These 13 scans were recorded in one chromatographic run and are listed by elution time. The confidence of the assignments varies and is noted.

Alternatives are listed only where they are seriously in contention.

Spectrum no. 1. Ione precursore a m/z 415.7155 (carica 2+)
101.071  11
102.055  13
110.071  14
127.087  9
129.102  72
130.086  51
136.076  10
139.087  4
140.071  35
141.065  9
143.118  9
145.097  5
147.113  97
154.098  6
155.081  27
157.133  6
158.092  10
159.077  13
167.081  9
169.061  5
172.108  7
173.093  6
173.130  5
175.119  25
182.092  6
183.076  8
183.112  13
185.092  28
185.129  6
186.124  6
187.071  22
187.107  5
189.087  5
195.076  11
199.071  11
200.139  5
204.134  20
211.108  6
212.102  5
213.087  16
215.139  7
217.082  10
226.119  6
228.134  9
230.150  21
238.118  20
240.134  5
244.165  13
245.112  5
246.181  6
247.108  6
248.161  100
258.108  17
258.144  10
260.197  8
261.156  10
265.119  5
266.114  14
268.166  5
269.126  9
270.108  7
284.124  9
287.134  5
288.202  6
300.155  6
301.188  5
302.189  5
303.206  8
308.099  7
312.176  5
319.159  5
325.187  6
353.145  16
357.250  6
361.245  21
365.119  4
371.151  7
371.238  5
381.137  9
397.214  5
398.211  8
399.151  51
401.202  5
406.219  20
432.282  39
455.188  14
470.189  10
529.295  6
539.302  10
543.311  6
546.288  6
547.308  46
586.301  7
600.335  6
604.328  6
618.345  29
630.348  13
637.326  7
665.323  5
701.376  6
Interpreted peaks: 147.113 y1, 248.161 y2, 361.245 y3, 432.282 y4, 547.308 y5, 618.345 y6, 701.376 y7, 213.087 b2, 284.124 b3, 399.151 b4, 470.189 b5, 129.102 y1-H2O, 130.086 y1-NH3, 230.150 y2-H2O, 529.295 y5-H2O, 600.335 y6-H2O, 195.076 b2-H2O, 266.114 b3-H2O, 381.137 b4-H2O, 102.055 a1, 185.092 a2, 127.087 internal T[-18.0106]A-CO, 155.081 internal T[-18.0106]A, 157.133 internal AI-CO, 159.077 internal AD-CO, 185.129 internal AI, 187.071 internal AD, 215.139 internal IT, 258.108 internal ADA, 270.108 internal T[-18.0106]AD, 300.155 internal DAI, 401.202 internal DAIT
Call: ET[-18.0106]ADAITK, probability 60% / E[-18.0106]TADAITK, probability 30%
Localization is not certain.
Organism: Homo sapiens

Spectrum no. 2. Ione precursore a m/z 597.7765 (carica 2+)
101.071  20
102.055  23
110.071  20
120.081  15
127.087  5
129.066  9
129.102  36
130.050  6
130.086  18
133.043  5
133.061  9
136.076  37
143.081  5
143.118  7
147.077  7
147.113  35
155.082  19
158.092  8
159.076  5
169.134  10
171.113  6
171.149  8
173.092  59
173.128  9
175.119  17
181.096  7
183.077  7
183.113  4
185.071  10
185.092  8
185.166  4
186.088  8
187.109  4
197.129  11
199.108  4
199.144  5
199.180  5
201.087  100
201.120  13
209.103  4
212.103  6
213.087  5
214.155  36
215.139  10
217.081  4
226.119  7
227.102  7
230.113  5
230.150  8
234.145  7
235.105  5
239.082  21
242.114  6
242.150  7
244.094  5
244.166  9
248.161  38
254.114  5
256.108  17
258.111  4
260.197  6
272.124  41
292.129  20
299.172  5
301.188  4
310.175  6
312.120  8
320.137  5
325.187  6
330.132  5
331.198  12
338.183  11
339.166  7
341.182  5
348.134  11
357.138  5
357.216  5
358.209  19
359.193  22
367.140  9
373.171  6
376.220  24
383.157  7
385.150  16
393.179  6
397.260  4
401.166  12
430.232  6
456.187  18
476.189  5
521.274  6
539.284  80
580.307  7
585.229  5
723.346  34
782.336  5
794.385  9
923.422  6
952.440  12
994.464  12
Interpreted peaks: 147.113 y1, 248.161 y2, 376.220 y3, 539.284 y4, 794.385 y6, 923.422 y7, 994.464 y8, 201.087 b2, 272.124 b3, 401.166 b4, 129.102 y1-H2O, 130.086 y1-NH3, 230.150 y2-H2O, 358.209 y3-H2O, 359.193 y3-NH3, 521.274 y4-H2O, 183.077 b2-H2O, 254.114 b3-H2O, 383.157 b4-H2O, 173.092 a2, 373.171 a4, 212.103 internal QT-H2O, 230.113 internal QT, 256.108 internal S[-18.0106]W, 292.129 internal YQ, 312.120 internal EAE-H2O, 330.132 internal EAE, 367.140 internal ES[-18.0106]W-H2O, 385.150 internal ES[-18.0106]W, 393.179 internal YQT, 456.187 internal AES[-18.0106]W, 101.071 immonium Q, 102.055 immonium E, 136.076 immonium Y
Call: AEAES[-18.0106]WYQTK, probability 85% / something else, probability 15%
Modifications: dehydration on S5 | Backbone bonds with an ion: 7 of 9

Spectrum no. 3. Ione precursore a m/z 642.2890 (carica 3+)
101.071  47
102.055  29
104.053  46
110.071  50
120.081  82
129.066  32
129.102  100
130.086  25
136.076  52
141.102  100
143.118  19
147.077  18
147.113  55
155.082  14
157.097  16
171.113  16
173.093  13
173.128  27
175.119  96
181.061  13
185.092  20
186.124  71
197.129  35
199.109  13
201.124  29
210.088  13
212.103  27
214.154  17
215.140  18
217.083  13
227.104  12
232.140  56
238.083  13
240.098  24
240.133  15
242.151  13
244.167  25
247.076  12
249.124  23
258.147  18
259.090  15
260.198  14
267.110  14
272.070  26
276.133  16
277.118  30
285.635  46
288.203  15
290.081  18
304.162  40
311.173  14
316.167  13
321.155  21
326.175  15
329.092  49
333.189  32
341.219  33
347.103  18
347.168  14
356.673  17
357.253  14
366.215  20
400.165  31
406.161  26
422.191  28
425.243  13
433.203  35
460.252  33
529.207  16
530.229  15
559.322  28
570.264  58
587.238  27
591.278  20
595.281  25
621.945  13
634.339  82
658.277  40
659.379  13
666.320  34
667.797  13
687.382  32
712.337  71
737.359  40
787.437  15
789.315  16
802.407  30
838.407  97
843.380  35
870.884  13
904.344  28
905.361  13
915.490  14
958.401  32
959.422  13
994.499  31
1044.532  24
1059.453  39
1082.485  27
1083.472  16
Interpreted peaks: 175.119 y1, 304.162 y2, 433.203 y3, 570.264 y4, 285.635 y4²⁺, 321.155 y5²⁺, 712.337 y6, 356.673 y6²⁺, 843.380 y7, 422.191 y7²⁺, 958.401 y8, 1059.453 y9, 530.229 y9²⁺, 667.797 y11²⁺, 186.124 b1, 333.189 b2, 591.278 b4, 1082.485 b8, 316.167 b2-NH3, 406.161 internal FEE, 101.071 immonium Q, 102.055 immonium E, 104.053 immonium M, 110.071 immonium H, 120.081 immonium F
Call: [+57.0215]-KFEEFQTDMAAHEER, probability 70% / something else, probability 30%

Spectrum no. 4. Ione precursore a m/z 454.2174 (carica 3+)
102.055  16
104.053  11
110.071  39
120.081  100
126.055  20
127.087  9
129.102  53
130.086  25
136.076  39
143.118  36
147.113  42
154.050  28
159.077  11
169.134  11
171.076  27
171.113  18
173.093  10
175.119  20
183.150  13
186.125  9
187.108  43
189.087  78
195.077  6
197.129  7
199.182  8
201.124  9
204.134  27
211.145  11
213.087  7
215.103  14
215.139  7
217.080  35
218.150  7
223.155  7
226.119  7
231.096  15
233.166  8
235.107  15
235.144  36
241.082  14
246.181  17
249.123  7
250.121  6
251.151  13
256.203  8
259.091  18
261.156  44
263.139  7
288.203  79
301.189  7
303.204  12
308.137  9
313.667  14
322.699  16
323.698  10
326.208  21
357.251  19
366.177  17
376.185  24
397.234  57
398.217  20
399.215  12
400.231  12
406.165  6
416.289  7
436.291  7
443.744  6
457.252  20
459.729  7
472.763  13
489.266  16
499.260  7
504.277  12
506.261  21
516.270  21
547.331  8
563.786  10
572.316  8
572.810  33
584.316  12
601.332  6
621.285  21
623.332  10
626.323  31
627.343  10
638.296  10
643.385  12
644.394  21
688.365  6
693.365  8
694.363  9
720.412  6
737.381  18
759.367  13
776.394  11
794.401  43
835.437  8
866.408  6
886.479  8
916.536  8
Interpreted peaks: 147.113 y1, 261.156 y2, 376.185 y3, 489.266 y4, 626.323 y5, 313.667 y5²⁺, 886.479 y7, 443.744 y7²⁺, 217.080 b2, 129.102 y1-H2O, 130.086 y1-NH3, 499.260 y8-H2O²⁺, 189.087 a2, 366.177 internal HIN[+0.9840], 398.217 internal FIH, 102.055 immonium E, 110.071 immonium H, 120.081 immonium F
Call: SEEEFIHIN[+0.9840]NK, probability 95%
Modifications: deamidation on N9 | Backbone bonds with an ion: 7 of 10 | Organism: Homo sapiens

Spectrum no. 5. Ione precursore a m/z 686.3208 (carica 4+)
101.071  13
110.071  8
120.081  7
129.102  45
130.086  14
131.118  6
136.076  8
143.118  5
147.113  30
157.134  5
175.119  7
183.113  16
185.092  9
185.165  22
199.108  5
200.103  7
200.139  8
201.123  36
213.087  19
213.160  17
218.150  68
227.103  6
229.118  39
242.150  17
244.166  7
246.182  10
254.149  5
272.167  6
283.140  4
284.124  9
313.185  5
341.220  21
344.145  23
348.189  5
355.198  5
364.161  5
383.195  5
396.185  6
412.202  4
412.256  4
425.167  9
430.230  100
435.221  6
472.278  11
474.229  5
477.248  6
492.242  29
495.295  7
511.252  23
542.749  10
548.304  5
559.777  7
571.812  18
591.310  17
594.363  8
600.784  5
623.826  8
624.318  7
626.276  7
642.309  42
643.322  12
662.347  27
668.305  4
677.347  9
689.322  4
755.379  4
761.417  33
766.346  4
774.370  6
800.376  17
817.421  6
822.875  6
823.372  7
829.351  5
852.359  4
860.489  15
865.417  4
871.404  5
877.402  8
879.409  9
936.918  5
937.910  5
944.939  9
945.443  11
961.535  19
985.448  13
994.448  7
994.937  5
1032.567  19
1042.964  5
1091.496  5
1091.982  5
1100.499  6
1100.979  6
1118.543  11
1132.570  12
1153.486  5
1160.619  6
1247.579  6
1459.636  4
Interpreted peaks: 147.113 y1, 218.150 y2, 430.230 y4, 642.309 y6, 511.252 y9²⁺, 1118.543 y10, 559.777 y10²⁺, 623.826 y11²⁺, 944.939 y16²⁺, 800.376 y21³⁺, 229.118 b2, 344.145 b3, 129.102 y1-H2O, 130.086 y1-NH3, 200.139 y2-H2O, 823.372 y14-NH3²⁺, 201.123 a2, 284.124 internal PDA, 313.185 internal SKP, 355.198 internal KPE, 364.161 internal PEH, 425.167 internal PDPD, 477.248 internal PEHI, 689.322 internal PEHIPD, 110.071 immonium H, 945.443 y16²⁺ 13C
Call: IDDPTD[-18.0106]SKPEDWDKPEHIPDPDAK, probability 45% / IDDPT[-18.0106]DSKPEDWDKPEHIPDPDAK, probability 15% / IDDPTDSKPED[-18.0106]WDKPEHIPDPDAK, probability 15% / IDDPTDS[-18.0106]KPEDWDKPEHIPDPDAK, probability 10% / something else, probability 15%
Localization is not certain.

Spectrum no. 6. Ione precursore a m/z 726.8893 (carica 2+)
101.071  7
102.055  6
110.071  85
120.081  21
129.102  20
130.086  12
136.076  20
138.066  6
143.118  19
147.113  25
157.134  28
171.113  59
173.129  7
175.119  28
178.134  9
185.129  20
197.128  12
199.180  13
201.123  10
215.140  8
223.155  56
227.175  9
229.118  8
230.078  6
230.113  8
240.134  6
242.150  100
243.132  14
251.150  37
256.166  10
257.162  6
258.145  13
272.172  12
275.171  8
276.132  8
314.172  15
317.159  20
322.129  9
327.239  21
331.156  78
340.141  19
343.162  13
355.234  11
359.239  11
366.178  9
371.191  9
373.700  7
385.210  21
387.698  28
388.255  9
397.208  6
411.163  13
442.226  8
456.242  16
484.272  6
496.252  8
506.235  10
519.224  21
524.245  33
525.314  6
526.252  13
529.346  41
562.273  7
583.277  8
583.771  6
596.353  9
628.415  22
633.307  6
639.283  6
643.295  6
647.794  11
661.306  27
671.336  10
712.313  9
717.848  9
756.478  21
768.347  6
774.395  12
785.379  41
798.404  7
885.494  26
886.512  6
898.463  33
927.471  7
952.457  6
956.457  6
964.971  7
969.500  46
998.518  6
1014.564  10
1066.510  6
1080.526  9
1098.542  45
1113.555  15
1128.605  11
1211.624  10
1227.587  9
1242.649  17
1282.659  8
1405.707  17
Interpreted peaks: 147.113 y1, 275.171 y2, 388.255 y3, 671.336 y6, 785.379 y7, 898.463 y8, 969.500 y9, 1098.542 y10, 1211.624 y11, 1282.659 y12, 171.113 b2, 242.150 b3, 355.234 b4, 484.272 b5, 129.102 y1-H2O, 130.086 y1-NH3, 257.162 y2-H2O, 258.145 y2-NH3, 768.347 y7-NH3, 1080.526 y10-H2O, 143.118 a2, 327.239 a4, 256.166 internal AAI, 314.172 internal AIE, 371.191 internal ELQ, 385.210 internal AAIE, 101.071 immonium Q, 102.055 immonium E
Call: VAAIEALND[-18.0106]GELQK, probability 70% / VAAIEALNDGE[-18.0106]LQK, probability 20%
Localization is not certain.

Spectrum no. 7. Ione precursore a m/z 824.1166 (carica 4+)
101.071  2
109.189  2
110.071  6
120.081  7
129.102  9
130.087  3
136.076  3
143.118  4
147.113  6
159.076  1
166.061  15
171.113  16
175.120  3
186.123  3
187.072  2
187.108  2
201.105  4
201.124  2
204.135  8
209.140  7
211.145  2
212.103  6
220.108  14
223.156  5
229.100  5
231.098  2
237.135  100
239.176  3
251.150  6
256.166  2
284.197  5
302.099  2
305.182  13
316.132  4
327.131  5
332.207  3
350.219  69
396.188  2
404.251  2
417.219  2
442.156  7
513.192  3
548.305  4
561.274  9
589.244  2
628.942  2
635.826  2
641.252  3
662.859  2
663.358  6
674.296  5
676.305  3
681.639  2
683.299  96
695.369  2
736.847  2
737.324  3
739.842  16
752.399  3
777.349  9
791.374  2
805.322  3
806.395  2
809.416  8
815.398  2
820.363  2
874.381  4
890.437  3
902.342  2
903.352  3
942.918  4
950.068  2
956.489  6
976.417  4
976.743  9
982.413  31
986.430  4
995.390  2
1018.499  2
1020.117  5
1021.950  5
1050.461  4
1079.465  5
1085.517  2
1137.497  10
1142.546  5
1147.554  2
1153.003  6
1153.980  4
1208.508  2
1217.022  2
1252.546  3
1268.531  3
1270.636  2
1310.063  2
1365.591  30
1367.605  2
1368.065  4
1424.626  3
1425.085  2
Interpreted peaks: 175.120 y1, 737.324 y15²⁺, 1021.950 y21²⁺, 681.639 y21³⁺, 1050.461 y22²⁺, 1079.465 y34³⁺, 1137.497 b12, 1365.591 b15, 683.299 b15²⁺, 777.349 y16-NH3²⁺, 589.244 b13-NH3²⁺, 674.296 b15-H2O²⁺, 212.103 internal GPG, 396.188 internal PGPGS, 120.081 immonium F, 136.076 immonium Y
Call: GGNFGFGDSR[+28.0313]GGGGNFGPGPGSNFRGGSDGYGSGR, probability 25% / something else, probability 75%

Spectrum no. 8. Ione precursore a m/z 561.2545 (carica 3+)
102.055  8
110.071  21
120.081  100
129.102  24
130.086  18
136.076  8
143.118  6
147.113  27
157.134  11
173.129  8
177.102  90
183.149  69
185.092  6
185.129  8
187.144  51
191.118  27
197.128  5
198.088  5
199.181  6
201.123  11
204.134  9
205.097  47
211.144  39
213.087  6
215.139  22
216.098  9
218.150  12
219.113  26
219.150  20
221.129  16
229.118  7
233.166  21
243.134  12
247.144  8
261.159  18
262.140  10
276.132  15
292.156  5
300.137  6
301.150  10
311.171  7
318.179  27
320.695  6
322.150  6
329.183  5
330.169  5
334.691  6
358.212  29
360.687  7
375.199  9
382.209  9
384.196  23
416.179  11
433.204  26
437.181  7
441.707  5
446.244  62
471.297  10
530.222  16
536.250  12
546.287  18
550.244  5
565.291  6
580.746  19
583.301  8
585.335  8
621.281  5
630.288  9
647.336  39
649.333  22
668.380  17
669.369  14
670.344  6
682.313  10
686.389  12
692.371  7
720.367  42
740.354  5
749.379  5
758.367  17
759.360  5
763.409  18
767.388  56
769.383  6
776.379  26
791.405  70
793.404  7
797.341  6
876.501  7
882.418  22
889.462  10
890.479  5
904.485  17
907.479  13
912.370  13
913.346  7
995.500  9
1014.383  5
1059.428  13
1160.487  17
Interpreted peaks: 147.113 y1, 262.140 y2, 682.313 y6, 797.341 y7, 912.370 y8, 1059.428 y9, 530.222 y9²⁺, 1160.487 y10, 580.746 y10²⁺, 205.097 b2, 276.132 b3, 129.102 y1-H2O, 130.086 y1-NH3, 621.281 y11-H2O²⁺, 177.102 a2, 318.179 internal AFV, 110.071 immonium H, 120.081 immonium F
Call: GFAFVTFDDHD[-18.0106]SVDK, probability 50% / GFAFVTFDD[-18.0106]HDSVDK, probability 15% / GFAFVTFDDHDS[-18.0106]VDK, probability 15% / GFAFVTFD[-18.0106]DHDSVDK, probability 5% / something else, probability 15%
Localization is not certain.

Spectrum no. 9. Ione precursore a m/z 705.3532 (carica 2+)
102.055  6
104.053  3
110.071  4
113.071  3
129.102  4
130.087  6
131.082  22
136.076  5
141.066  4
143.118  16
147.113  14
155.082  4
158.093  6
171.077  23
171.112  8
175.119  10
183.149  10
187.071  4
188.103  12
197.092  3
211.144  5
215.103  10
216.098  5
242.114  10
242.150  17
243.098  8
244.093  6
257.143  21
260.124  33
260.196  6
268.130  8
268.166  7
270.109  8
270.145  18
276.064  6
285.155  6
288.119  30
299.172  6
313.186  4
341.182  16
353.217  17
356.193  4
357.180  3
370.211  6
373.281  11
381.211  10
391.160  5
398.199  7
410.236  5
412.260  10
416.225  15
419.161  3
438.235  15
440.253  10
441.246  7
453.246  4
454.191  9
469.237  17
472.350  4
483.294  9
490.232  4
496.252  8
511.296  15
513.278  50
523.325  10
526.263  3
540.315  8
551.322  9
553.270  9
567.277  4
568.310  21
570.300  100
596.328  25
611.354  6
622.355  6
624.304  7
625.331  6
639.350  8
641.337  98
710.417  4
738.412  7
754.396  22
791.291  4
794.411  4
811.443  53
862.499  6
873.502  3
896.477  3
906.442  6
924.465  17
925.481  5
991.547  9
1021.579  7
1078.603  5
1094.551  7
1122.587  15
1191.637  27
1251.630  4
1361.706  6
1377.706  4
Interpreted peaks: 147.113 y1, 260.196 y2, 373.281 y3, 472.350 y4, 862.499 y7, 991.547 y8, 1122.587 y9, 1251.630 y10, 288.119 b2, 419.161 b3, 791.291 b6, 129.102 y1-H2O, 130.087 y1-NH3, 270.109 b2-H2O, 131.082 a1, 260.124 a2, 102.055 immonium E, 104.053 immonium M
Call: [+57.0215]-TEMENEFVLIK, probability 70% / something else, probability 30%

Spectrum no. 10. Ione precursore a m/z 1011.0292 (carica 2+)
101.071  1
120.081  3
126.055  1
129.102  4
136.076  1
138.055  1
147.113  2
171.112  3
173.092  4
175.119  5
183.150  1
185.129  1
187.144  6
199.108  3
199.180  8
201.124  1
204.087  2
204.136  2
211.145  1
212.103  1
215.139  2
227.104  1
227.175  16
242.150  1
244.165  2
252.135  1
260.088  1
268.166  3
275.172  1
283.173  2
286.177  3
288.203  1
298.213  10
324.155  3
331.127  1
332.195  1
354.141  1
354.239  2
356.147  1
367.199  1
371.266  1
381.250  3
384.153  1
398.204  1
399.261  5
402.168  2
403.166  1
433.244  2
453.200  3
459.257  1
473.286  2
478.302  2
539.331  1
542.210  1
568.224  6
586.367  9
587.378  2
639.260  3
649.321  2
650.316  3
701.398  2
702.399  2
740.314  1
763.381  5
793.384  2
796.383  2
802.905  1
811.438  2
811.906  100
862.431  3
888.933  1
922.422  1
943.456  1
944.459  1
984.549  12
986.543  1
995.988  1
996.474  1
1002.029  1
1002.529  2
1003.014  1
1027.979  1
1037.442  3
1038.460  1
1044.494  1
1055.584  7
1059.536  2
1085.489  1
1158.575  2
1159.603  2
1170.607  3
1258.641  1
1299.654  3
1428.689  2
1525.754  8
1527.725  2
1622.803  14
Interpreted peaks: 175.119 y1, 288.203 y2, 473.286 y4, 586.367 y5, 701.398 y6, 984.549 y9, 1055.584 y10, 1170.607 y11, 1299.654 y12, 1428.689 y13, 1525.754 y14, 763.381 y14²⁺, 1622.803 y15, 811.906 y15²⁺, 862.431 y16²⁺, 227.175 b2, 298.213 b3, 399.261 b4, 802.905 y15-H2O²⁺, 888.933 y17-H2O²⁺, 381.250 b4-H2O, 478.302 b5-H2O, 199.180 a2, 371.266 a4, 1002.029 parent-H2O²⁺, 171.112 internal TP-CO, 173.092 internal AT, 185.129 internal LA, 199.108 internal TP, 227.104 internal PQ[+0.9840], 268.166 internal LAT-H2O, 286.177 internal LAT, 324.155 internal PPQ[+0.9840], 356.147 internal PQ[+0.9840]E, 367.199 internal ATPP, 453.200 internal PPQ[+0.9840]E, 542.210 internal PQ[+0.9840]EDA, 568.224 internal PPQ[+0.9840]ED, 639.260 internal PPQ[+0.9840]EDA, 1002.529 parent-H2O²⁺ 13C
Call: ILATPPQ[+0.9840]EDAPSVDIANIR, probability 99%
Modifications: deamidation on Q7 | Backbone bonds with an ion: 14 of 18

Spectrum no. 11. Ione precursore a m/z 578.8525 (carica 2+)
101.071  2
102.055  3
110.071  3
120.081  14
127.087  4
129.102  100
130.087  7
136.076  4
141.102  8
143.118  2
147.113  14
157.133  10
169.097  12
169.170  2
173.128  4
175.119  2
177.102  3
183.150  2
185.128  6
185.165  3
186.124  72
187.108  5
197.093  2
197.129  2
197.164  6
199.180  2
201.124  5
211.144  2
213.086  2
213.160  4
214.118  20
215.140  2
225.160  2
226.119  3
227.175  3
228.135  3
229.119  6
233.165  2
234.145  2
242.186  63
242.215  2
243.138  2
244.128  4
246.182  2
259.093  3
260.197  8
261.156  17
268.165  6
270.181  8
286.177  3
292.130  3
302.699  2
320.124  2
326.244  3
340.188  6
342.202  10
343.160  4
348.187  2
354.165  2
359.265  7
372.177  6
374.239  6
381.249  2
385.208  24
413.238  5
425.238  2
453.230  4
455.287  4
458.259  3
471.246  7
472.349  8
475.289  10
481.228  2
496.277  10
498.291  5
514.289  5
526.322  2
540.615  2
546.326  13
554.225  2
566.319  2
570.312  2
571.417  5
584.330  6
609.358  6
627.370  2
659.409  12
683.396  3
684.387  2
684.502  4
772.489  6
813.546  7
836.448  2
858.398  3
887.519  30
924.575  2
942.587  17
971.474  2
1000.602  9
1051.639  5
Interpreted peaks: 147.113 y1, 261.156 y2, 374.239 y3, 475.289 y4, 546.326 y5, 659.409 y6, 772.489 y7, 887.519 y8, 1000.602 y9, 270.181 b2, 385.208 b3, 498.291 b4, 130.087 y1-NH3, 244.128 y2-NH3, 458.259 y4-NH3, 129.102 a1, 242.186 a2, 157.133 internal IA-CO, 185.128 internal IA, 197.129 internal TI-H2O, 199.180 internal II-CO, 201.124 internal LD-CO, 215.140 internal TI, 227.175 internal II, 228.135 internal IN, 229.119 internal LD, 268.165 internal IAT-H2O, 286.177 internal IAT, 342.202 internal LDI, 413.238 internal DIIA, 455.287 internal LDII
Call: [+57.0215]-VLDIIATINK, probability 90%
Modifications: carbamidomethylation on the N-terminus | Backbone bonds with an ion: 9 of 9 | Organism: Homo sapiens

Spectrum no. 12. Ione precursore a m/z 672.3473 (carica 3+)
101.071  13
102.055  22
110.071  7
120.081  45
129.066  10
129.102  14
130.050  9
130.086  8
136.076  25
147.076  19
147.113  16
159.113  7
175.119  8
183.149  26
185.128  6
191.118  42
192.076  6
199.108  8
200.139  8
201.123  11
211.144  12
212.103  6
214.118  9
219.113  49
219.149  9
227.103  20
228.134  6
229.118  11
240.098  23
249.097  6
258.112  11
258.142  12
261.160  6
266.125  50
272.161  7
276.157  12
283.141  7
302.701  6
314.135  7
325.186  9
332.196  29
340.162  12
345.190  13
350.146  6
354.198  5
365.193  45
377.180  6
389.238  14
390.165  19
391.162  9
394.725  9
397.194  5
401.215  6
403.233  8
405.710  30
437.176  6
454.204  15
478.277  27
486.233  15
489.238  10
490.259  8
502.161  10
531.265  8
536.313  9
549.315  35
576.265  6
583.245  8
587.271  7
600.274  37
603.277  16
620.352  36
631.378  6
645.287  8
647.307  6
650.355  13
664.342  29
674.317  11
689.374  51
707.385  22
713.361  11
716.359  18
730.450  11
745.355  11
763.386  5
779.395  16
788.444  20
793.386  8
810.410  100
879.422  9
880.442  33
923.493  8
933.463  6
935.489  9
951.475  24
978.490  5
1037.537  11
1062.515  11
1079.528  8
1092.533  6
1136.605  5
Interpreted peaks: 147.076 y1, 486.233 y5, 600.274 y6, 713.361 y7, 810.410 y8, 405.710 y8²⁺, 923.493 y9, 1037.537 y10, 1136.605 y11, 763.386 y14²⁺, 219.113 b2, 332.196 b3, 403.233 b4, 490.259 b5, 716.359 b7, 879.422 b8, 978.490 b9, 1092.533 b10, 129.066 y1-H2O, 130.050 y1-NH3, 258.142 y2-NH3, 583.245 y6-NH3, 793.386 y8-NH3, 397.194 y8-NH3²⁺, 191.118 a2, 272.161 internal LAS, 283.141 internal N[-17.0265]GK, 314.135 internal SPE, 325.186 internal NLP, 340.162 internal GN[-17.0265]GK, 377.180 internal YVN, 390.165 internal PEY, 489.238 internal PEYV, 603.277 internal PEYVN, 101.071 immonium Q, 102.055 immonium E, 120.081 immonium F, 136.076 immonium Y
Call: AFLASPEYVNLPINGN[-17.0265]GKQ, probability 60% / AFLASPEYVNLPIN[-17.0265]GNGKQ, probability 5% / something else, probability 35%
Localization is not certain.

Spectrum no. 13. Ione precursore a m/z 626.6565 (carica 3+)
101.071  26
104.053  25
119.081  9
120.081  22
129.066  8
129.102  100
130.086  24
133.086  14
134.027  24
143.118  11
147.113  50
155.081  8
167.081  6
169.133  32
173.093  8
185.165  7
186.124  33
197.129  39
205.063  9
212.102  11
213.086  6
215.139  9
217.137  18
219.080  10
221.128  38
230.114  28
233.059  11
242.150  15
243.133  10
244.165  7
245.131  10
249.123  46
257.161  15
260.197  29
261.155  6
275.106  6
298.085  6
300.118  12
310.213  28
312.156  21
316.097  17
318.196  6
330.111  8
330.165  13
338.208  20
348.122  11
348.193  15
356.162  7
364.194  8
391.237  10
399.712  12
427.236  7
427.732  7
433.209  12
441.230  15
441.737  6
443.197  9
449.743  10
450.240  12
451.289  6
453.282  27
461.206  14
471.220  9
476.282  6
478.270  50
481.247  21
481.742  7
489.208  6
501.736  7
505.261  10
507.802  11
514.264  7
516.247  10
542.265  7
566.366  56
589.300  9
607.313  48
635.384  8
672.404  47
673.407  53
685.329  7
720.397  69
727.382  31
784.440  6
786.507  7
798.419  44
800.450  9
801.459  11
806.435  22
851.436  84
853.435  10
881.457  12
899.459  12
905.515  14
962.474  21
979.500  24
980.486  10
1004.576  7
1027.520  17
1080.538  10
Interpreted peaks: none made
Call: unassigned

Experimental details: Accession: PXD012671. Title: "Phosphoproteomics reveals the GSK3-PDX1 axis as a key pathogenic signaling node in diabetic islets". The study's record names Homo sapiens and Mus musculus. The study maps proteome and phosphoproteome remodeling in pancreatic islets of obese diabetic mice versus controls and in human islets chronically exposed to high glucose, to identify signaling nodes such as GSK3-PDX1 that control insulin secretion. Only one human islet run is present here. The sample: material: pancreatic islets. Protease: trypsin. Instrument: Q Exactive, HCD.